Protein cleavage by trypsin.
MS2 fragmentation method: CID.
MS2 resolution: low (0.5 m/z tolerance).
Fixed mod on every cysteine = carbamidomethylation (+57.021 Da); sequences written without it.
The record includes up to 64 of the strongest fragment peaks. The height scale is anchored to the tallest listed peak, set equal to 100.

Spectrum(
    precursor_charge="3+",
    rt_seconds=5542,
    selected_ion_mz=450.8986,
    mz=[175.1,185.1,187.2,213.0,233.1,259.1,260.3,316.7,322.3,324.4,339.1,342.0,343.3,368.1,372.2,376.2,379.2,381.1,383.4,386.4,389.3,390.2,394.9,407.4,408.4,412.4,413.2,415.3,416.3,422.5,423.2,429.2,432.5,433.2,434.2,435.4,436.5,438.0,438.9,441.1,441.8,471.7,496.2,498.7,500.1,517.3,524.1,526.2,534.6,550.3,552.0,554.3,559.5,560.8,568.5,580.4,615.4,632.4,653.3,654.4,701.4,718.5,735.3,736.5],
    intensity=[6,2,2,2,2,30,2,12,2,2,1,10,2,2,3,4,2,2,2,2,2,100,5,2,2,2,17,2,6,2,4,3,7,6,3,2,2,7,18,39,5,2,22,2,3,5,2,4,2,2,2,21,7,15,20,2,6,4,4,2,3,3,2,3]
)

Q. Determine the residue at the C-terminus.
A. Arginine, symbol R.

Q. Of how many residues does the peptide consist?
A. 10 residues.

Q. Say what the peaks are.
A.
390.2 → y5++
441.1 → b4-H2O
259.1 → y3++
496.2 → y7++
554.3 → b5-H2O
560.8 → y8++
316.7 → y4++
342.0 → b3-H2O
175.1 → y1
517.3 → y3
632.4 → y4

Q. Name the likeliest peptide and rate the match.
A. ETEVIFDWRR, probability 99%